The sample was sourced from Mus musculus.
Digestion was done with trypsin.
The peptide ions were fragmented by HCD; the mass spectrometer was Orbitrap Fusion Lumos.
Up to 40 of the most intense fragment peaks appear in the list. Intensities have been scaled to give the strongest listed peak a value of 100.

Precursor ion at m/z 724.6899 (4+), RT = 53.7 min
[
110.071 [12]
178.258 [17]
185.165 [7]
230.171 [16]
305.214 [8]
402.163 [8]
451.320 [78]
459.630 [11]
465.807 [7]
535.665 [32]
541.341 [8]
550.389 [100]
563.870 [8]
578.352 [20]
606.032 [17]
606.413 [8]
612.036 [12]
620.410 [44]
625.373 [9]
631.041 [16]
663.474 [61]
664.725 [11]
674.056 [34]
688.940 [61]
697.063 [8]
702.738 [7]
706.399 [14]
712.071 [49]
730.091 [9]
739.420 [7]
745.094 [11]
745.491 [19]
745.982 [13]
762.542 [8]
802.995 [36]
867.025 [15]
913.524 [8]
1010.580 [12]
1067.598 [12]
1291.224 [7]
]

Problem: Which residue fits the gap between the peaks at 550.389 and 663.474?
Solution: The separation is 113.085, consistent with leucine or isoleucine (L/I) at residue mass 113.084.

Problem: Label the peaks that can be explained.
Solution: 451.320 [y1], 550.389 [y2], 663.474 [y3], 762.542 [y4], 465.807 [b5++], 563.870 [b7++], 620.410 [b8++], 688.940 [b9++], 459.630 [b9+++], 802.995 [b11++], 535.665 [b11+++], 867.025 [b12++], 578.352 [b12+++], 612.036 [b13+++], 631.041 [b14+++], 1010.580 [b15++], 674.056 [b15+++], 1067.598 [b16++], 712.071 [b16+++], 745.094 [b17+++], 402.163 [int(DQTG)], 110.071 [imm H], 305.214 [cleaved tag]

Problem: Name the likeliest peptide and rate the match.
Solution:
#1 VK[TMTpro]LERPVIHIDQTGENVIVK[TMTpro] [99%]